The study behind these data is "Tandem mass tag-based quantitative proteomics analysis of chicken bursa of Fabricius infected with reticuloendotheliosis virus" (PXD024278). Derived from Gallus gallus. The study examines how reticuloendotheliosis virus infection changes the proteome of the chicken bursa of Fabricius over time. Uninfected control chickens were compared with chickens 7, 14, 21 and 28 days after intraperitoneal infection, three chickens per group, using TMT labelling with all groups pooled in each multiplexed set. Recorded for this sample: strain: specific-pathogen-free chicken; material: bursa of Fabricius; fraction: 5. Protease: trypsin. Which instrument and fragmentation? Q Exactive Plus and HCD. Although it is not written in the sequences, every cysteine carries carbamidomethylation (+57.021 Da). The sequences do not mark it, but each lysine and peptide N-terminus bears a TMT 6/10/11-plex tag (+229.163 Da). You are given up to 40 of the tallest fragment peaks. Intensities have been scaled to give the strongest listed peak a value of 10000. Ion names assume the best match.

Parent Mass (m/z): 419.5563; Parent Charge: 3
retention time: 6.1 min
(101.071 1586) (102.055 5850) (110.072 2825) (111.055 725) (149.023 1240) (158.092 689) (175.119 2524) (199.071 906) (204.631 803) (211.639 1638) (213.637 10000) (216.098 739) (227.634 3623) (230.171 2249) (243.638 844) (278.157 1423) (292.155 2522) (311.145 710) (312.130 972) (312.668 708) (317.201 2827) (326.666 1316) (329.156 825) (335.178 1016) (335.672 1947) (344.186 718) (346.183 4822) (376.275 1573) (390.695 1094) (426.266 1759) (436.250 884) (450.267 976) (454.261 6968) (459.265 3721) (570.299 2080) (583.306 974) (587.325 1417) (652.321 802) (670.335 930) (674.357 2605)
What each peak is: 101.07 immonium Q, 102.06 immonium E, 110.07 immonium H, 158.09 y(1)-NH3, 175.12 y(1), 216.10 SQ internal, 227.63 b(2)++, 230.17 cleaved tag, 292.16 b(3)++, 317.20 b(1), 326.67 b(4)-H2O++, 329.16 y(3)-NH3, 335.67 b(4)++, 346.18 y(3), 390.70 b(5)-H2O++, 426.27 a(2), 436.25 b(2)-H2O, 454.26 b(2), 459.27 y(4), 570.30 y(5)-NH3, 583.31 b(3), 587.33 y(5), 652.32 b(4)-H2O, 670.34 b(4), 674.36 y(6)
Match: SHESQLGNR
How sure: 99%
Mods: only the fixed ones
Chemical formula: C48[13C]4H86N17[15N]O18
Theoretical neutral mass: 1255.6472 Da
Mass error: -0.1 ppm
Intensity explained: 70%
Bonds covered: 7 of 8
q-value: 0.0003
From protein: non-specific serine/threonine protein kinase (KSR1, A0A8V1AP60)
Location: 314-322
Organism: Gallus gallus
Residues whose order the peaks leave open: G7-N8